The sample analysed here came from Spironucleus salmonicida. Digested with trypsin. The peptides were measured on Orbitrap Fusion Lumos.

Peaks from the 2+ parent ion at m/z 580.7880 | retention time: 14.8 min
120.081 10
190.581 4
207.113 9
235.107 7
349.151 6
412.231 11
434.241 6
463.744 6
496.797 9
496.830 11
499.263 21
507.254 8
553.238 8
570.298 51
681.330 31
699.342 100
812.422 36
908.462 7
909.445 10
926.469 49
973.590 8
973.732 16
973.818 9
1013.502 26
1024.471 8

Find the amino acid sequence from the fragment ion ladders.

The neutral mass calculated from the precursor m/z 580.7880 and charge 2+ is 1159.561 Da.

y series read C-terminus first; origin at water plus a proton (19.018):
y 412.231: +393.213 = an open gap
y 499.263: +87.032 = S
y 570.298: +71.035 = A
y 699.342: +129.044 = E
y 812.422: +113.080 = L/I
y 926.469: +114.047 = N
y 1013.502: +87.033 = S
From the end of the y ladder to the whole peptide (MH+): 147.07 = F

b ladder (N-terminus first), start = proton (1.007):
b2 235.107: +234.100 = perhaps A + Y, or F + S, or H + P (order unknown)
b3 349.151: +114.044 = N

What the steps support is FSNLEAS<393.213>; they leave the rest open. Leu and Ile weigh the same, so both are written L.

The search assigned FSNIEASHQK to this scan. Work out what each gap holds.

393.213 Da is HQK, whose residues add up to 393.212.
Whole peptide: calculated 1159.562 Da, measured 1159.561.

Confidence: 99%
Peaks accounted for: {"120.081": "imm. F", "207.113": "a2", "235.107": "b2", "349.151": "b3", "412.231": "y3", "499.263": "y4", "507.254": "y9(2+)", "570.298": "y5", "681.330": "y6-18", "699.342": "y6", "812.422": "y7", "908.462": "y8-18", "909.445": "y8-17", "926.469": "y8", "1013.502": "y9"}